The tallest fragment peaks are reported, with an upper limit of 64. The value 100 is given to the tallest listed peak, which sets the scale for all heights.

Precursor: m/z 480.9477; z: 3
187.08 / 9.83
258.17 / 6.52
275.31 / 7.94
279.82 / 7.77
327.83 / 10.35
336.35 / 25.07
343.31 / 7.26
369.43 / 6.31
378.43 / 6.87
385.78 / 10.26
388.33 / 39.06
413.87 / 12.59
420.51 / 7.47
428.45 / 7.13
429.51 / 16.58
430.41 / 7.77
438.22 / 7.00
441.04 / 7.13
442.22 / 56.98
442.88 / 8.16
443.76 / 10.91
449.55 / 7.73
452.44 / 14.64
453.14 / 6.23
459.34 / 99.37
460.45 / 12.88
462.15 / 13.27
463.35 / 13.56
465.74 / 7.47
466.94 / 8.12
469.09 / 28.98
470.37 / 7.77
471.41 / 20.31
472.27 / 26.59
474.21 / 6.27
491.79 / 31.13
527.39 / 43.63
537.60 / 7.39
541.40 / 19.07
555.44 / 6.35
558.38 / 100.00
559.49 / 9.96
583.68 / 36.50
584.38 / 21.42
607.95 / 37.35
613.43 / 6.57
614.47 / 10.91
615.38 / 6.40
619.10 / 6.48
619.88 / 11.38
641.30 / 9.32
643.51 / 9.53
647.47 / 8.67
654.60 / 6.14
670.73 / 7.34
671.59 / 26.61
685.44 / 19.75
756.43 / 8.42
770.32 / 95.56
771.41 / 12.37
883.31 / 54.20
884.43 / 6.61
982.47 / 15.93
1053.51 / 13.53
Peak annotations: 275.31 (y2 +QK), 388.33 (y3 +L), 459.34 (y4 +A), 558.38 (y5 +V), 279.82 (y5^2), 671.59 (y6 +L), 336.35 (y6^2), 429.51 (y8^2 +GE), 607.95 (y11^2 +DEI), 471.41 (b4), 584.38 (b5 +I), 641.30 (b6 +G), 770.32 (b7 +E), 385.78 (b7^2), 883.31 (b8 +L), 442.22 (b8^2), 982.47 (b9 +V), 491.79 (b9^2), 1053.51 (b10 +A), 527.39 (b10^2), 583.68 (b11^2 +L), 258.17 (y2-NH3), 541.40 (y5-NH3 or y10-H2O^2), 460.45 (y4 M+1), 559.49 (y5 M+1), 771.41 (b7 M+1), 884.43 (b8 M+1)
Peptide call: IIDEIGELVALQK
Posterior probability: 99%
Alternatives: -
Mods: none
Bonds covered: 9 of 12
Observed mass: 1439.821 Da

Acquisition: The study's record names Bathymodiolus thermophilus and Bathymodiolus azoricus. Experimental condition: material: gill tissue. Peptides were produced with trypsin as the protease. Expect fragment mass errors of up to 0.5 m/z.